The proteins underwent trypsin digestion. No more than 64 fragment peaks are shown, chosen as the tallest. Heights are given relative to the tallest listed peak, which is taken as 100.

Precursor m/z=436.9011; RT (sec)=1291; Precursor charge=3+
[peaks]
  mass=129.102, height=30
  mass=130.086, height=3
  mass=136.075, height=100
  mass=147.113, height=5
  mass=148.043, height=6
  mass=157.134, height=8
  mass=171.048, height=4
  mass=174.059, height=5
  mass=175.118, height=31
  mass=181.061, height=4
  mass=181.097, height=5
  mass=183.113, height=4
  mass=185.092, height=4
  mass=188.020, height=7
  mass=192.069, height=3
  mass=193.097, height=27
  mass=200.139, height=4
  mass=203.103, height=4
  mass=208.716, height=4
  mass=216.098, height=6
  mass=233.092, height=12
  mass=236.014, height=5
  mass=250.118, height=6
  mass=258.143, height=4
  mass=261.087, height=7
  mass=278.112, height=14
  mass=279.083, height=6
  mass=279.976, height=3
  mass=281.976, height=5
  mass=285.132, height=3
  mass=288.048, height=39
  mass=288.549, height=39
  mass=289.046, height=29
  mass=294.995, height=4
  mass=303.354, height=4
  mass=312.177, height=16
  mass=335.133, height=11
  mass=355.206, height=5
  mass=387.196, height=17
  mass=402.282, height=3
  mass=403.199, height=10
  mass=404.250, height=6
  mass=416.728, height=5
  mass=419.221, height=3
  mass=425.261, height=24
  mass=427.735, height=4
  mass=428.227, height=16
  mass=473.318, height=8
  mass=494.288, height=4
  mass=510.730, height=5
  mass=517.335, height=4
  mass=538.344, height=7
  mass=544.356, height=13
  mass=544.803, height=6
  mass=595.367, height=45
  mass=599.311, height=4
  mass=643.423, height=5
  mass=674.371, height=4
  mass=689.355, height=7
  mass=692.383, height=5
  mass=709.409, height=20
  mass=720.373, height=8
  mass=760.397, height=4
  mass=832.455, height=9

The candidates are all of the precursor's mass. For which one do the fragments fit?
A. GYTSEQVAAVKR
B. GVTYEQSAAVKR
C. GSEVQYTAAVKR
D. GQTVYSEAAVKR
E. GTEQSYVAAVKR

A

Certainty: near certain, 99%
Peak identities:
- 136.075: imm(Y)
- 175.118: y1
- 193.097: a2
- 402.282: y3
- 473.318: y4
- 494.288: y9²⁺
- 544.356: y5
- 544.803: y10²⁺
- 643.423: y6